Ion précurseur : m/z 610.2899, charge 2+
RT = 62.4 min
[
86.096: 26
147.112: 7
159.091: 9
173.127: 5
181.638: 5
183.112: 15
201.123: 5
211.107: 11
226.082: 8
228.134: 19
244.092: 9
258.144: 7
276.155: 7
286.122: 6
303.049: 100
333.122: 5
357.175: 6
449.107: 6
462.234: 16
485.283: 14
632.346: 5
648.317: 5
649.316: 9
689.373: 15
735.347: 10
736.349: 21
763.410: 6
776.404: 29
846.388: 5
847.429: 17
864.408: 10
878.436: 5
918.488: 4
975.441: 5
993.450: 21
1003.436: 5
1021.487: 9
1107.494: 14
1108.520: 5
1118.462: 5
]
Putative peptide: LNEQSWWEK [99%]
Modifications: none; Calculated monoisotopic mass: 1218.5669 Da; Mass error: -1.4 ppm; Explained intensity: 26%; Bonds covered: 7 of 8; Precursor neutral mass: 1218.565 Da; Order not shown by the fragments: L1-N2
Identified fragments:
ion	m/z
y1 +K	147.11
y2 +E	276.16
y3 +W	462.23
y4 +W	648.32
y5 +S	735.35
b2 +LN	228.13
b3 +E	357.18
y2-H2O	258.14
y6-NH3	846.39
b2-NH3	211.11
Imm-L/I	86.10
Imm-W	159.09

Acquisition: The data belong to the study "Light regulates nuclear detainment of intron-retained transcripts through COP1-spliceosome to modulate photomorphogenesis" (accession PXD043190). Taxonomy: Arabidopsis thaliana. Recorded for this sample: genotype: DCS1 overexpression (YFP tag); treatment: immunoprecipitation bait DCS1 (YFP tag). Proteins were cut into peptides with trypsin. Acquisition: HCD on Orbitrap Fusion.